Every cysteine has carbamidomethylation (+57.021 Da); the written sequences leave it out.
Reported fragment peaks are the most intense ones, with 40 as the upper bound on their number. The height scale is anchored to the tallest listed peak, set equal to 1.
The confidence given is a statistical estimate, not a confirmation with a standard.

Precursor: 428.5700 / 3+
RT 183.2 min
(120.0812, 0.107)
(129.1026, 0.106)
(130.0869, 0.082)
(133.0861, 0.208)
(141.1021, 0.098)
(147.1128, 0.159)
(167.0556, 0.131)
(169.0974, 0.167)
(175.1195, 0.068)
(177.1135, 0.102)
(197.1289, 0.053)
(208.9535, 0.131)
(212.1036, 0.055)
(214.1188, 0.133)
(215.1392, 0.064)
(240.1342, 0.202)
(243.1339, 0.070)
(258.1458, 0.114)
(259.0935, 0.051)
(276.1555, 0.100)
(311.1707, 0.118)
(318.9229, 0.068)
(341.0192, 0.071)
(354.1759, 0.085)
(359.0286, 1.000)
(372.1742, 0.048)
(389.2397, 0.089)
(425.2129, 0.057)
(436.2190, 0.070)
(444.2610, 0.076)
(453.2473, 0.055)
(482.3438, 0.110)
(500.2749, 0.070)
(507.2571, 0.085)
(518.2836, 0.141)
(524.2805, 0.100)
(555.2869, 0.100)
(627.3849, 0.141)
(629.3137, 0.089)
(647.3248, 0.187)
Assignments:
y1-H2O 129.1026
y1-NH3 130.0869
y1 147.1128
b2 214.1188
internal PAA 240.1342
y2-H2O 258.1458
y2 276.1555
b3 311.1707
internal NPAA 354.1759
internal LEE 372.1742
y3 389.2397
b5-NH3 436.2190
b5 453.2473
y4-H2O 500.2749
b6-NH3 507.2571
y4 518.2836
b6 524.2805
y5-H2O 629.3137
y5 647.3248
Proposed peptides:
  VNPAAALEELEK (probable)
Intensity explained: 41%
Protein's organism: Homo sapiens

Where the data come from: The specimen is from Homo sapiens. Conditions of this sample: strain: HEK293T; material: cells; method: Q Exactive, data-dependent MS/MS. Protease: trypsin. Fragmented using HCD.